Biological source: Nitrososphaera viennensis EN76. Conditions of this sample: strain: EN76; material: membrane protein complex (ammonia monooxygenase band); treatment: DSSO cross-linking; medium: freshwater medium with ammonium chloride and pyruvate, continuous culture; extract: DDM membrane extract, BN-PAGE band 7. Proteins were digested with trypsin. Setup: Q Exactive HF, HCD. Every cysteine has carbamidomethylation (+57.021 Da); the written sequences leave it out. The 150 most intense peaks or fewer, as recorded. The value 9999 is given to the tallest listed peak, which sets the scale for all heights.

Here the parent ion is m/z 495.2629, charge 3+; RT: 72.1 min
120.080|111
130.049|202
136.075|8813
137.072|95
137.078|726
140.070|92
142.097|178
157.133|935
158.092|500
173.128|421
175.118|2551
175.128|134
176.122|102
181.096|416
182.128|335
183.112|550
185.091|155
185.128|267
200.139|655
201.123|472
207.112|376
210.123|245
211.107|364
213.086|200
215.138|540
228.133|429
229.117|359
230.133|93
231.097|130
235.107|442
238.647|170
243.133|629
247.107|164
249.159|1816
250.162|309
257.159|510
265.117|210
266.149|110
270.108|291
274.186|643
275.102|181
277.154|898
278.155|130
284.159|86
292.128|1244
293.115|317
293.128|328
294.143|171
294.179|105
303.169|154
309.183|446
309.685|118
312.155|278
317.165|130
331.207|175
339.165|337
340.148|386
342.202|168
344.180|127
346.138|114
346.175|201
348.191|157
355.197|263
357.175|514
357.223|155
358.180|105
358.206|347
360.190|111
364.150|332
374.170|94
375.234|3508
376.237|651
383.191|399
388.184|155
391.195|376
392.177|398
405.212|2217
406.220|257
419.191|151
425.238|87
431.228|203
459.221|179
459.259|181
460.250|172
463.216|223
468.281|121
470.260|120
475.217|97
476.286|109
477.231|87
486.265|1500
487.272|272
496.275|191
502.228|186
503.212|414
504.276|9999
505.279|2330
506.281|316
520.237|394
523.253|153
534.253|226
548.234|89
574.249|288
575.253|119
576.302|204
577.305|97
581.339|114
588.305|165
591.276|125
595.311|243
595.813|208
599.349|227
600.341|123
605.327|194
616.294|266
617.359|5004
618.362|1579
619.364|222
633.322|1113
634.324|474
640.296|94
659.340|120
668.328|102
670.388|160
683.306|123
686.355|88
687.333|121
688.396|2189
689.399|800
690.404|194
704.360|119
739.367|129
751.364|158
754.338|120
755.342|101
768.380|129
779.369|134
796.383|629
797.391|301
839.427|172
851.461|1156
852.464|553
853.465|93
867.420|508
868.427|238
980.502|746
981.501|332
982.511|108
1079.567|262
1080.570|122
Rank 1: LYQVEYAIETVR
Posterior probability: 99%
Precursor error: -3.3 ppm
Bond coverage: 10 of 11
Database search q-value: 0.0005
Assigned peaks:
ion	m/z
b4	504.28
imm(Y)	136.08
y5	617.36
y3	375.23
y1	175.12
b4 M+1	505.28
b3	405.21
y6	688.40
a2	249.16
y5 M+1	618.36
b4-H2O	486.27
YQ internal	292.13
y7	851.46
b5	633.32
AI-CO internal	157.13
b2	277.15
y6 M+1	689.40
b8	980.50
imm(Y) M+1	137.08
QV-CO internal	200.14
y3 M+1	376.24
y2	274.19
IE internal	243.13
b6	796.38
y7 M+1	852.46
TV-H2O internal	183.11
IE-CO internal	215.14
QVE internal	357.18
y2-NH3	257.16
b7	867.42
y1-NH3	158.09
b5 M+1	634.32
TV internal	201.12
y5++	309.18
YA internal	235.11
QV internal	228.13
TV-CO internal	173.13
YQVE internal	520.24
YA-CO internal	207.11
YQV internal	391.20
VE-H2O internal	211.11
VE internal	229.12
y3-NH3	358.21
QVE-H2O internal	339.17
EYA internal	364.15
b8 M+1	981.50
b4 M+2	506.28
a2 M+1	250.16
b6 M+1	797.39
b4-H2O M+1	487.27
AI internal	185.13
b5-NH3	616.29
y9	1079.57
y10-H2O++	595.31
b7 M+1	868.43
y5-H2O	599.35
VEYA internal	463.22
y5 M+2	619.36
y10-H2O++ M+1	595.81
ET-H2O internal	213.09
a5	605.33
y6 M+2	690.40
a7	839.43
y6-H2O	670.39
YAI internal	348.19
b3-NH3	388.18
y3-H2O	357.22
ET internal	231.10
b2 M+1	278.16
IET internal	344.18
y9 M+1	1080.57
y5++ M+1	309.69
EYA-H2O internal	346.14
a4	476.29
b8 M+2	982.51
QVE internal M+1	358.18
y1 M+1	176.12
y7 M+2	853.47
EYAI internal	477.23